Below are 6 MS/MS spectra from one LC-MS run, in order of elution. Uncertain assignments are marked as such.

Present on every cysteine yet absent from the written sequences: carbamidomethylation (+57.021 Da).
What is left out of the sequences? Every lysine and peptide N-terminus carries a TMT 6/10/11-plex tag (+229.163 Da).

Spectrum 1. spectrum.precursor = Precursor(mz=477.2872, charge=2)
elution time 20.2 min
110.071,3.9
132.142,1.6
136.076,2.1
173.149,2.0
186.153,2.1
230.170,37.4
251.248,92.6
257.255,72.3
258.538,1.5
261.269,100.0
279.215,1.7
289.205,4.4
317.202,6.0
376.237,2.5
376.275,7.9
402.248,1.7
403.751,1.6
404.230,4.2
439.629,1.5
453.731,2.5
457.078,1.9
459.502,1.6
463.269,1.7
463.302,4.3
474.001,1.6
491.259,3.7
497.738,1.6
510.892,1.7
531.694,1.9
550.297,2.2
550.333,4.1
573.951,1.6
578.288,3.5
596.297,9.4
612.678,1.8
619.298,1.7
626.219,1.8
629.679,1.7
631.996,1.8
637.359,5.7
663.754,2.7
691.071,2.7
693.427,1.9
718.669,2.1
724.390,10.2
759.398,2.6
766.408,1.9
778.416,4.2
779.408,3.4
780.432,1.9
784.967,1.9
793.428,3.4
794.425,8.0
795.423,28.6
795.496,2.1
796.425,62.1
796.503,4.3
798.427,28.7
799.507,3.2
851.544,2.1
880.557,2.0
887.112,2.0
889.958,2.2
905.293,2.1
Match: no reliable match

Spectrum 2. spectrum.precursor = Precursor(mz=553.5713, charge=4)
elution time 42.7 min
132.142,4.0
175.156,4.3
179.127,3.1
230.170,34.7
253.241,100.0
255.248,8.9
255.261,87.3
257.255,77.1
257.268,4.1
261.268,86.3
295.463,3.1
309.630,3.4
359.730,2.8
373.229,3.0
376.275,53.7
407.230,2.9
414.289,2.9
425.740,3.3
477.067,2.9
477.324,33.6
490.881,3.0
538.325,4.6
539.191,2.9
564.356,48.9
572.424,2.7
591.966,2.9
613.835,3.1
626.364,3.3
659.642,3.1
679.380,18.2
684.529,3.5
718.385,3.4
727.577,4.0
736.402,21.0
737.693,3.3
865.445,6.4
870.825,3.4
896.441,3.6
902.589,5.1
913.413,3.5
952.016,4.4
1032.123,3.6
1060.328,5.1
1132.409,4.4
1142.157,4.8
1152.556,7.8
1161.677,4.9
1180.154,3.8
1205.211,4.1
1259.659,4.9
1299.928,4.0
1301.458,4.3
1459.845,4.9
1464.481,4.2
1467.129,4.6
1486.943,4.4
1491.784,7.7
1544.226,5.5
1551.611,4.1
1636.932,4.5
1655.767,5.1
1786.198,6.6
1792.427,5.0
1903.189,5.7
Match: KKDGTEEGDSTK
Confidence: 0.99
Peaks accounted for:
m/z 376.28: y1
m/z 477.32: y2
m/z 564.36: y3
m/z 679.38: y4
m/z 736.40: y5
m/z 865.45: y6
m/z 1152.56: y9
m/z 718.39: y5-18
m/z 230.17: tag ion

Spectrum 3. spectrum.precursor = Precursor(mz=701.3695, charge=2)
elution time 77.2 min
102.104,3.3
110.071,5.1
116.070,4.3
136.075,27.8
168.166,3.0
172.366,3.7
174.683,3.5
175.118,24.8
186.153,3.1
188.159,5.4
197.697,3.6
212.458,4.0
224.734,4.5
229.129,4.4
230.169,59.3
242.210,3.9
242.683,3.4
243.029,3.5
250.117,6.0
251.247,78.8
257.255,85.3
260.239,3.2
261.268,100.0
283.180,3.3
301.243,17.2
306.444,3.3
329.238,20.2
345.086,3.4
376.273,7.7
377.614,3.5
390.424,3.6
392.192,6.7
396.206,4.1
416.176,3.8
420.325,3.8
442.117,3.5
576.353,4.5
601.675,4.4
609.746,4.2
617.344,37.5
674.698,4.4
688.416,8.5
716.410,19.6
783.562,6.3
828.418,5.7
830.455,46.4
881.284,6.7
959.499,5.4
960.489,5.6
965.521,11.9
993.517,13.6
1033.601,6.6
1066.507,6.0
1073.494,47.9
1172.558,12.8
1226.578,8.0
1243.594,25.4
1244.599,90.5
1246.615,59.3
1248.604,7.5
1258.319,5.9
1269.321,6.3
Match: VSSNVNYYAR
Confidence: 0.80
Peaks accounted for:
m/z 175.12: y1
m/z 1073.49: y9
m/z 329.24: b1
m/z 617.34: b4
m/z 716.41: b5
m/z 830.46: b6
m/z 993.52: b7
m/z 229.13: y2-17
m/z 392.19: y3-17
m/z 301.24: a1
m/z 688.42: a5
m/z 965.52: a7
m/z 136.08: immonium Y
m/z 230.17: tag ion

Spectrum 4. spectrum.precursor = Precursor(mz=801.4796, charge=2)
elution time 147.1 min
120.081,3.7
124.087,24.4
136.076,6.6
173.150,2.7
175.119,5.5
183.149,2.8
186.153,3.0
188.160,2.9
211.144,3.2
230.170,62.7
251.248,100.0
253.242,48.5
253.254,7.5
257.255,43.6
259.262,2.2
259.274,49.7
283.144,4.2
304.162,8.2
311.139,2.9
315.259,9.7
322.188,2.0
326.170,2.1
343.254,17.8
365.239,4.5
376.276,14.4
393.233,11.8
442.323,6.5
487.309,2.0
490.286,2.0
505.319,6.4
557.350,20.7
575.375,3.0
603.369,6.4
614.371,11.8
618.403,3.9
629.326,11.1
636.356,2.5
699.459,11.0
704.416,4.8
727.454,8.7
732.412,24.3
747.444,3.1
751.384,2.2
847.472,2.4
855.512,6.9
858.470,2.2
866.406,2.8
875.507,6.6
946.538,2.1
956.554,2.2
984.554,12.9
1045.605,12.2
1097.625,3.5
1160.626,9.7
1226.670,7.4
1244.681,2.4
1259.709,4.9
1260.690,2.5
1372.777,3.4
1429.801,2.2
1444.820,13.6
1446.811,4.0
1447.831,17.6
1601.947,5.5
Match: LVADINEIEK
Confidence: 0.25
Also possible: LVDAINEEIK [0.15]; LVADINEEIK [0.10]
Peaks accounted for (best match):
m/z 376.28: y1
m/z 505.32: y2
m/z 618.40: y3
m/z 747.44: y4
m/z 1160.63: y8
m/z 1259.71: y9
m/z 343.25: b1
m/z 442.32: b2
m/z 855.51: b6
m/z 984.55: b7
m/z 1226.67: b9
m/z 487.31: y2-18
m/z 956.55: y6-18
m/z 315.26: a1
m/z 1601.95: p
m/z 230.17: tag ion

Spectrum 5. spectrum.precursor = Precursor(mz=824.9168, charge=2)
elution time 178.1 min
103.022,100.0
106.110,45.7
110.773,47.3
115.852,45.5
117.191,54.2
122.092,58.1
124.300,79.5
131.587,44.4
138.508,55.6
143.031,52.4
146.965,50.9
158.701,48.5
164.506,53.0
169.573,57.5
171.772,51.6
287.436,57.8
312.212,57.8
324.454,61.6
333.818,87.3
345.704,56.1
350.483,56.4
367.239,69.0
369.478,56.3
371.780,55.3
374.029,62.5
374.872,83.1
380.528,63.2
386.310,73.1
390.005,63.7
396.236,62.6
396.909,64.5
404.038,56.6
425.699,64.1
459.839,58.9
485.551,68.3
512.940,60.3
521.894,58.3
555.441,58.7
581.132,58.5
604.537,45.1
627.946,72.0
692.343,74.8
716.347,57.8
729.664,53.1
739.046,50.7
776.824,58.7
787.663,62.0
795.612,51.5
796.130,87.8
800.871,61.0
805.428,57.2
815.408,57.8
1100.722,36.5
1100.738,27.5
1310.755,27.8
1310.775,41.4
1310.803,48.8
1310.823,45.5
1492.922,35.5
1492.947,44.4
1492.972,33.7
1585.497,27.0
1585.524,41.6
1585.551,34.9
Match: unassigned

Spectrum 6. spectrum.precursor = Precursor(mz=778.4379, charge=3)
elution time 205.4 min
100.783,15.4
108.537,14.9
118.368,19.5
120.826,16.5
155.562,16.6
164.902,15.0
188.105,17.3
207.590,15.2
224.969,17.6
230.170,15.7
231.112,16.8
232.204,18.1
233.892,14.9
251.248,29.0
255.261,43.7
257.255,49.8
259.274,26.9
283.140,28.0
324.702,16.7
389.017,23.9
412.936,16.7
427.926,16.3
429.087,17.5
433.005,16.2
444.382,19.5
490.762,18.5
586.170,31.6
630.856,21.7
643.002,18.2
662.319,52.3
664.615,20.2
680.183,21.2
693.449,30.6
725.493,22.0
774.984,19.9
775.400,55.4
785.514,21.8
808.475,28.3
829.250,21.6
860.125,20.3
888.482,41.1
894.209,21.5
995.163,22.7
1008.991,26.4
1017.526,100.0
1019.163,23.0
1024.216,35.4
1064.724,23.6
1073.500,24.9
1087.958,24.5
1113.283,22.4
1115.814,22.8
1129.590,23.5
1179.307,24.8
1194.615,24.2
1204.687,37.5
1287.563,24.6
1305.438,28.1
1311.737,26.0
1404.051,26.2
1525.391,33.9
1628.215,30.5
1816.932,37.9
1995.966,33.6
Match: SESELLELPGQIDFGLK
Confidence: 0.85
Peaks accounted for:
m/z 693.45: y4
m/z 808.48: y5
m/z 662.32: b4
m/z 775.40: b5
m/z 888.48: b6
m/z 1017.53: b7
m/z 230.17: tag ion

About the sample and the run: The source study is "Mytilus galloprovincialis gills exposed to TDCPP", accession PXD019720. This one is from Mytilus galloprovincialis. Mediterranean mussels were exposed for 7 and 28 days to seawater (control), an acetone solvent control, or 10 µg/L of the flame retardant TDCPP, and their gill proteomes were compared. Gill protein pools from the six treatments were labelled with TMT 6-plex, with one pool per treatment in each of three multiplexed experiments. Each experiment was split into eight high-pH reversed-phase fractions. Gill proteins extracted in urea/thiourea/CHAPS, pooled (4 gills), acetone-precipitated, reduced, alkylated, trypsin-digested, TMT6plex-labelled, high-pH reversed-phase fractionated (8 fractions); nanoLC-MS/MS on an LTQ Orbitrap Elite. Sample conditions: run type: fraction series; material: gills; mixed conditions: control, solvent control (acetone) and TDCPP 10 µg/L at 7 and 28 days; extract: high pH reversed-phase peptide fraction; fraction: fraction 4. The enzyme used for digestion was trypsin. Analysis was carried out on LTQ Orbitrap Elite.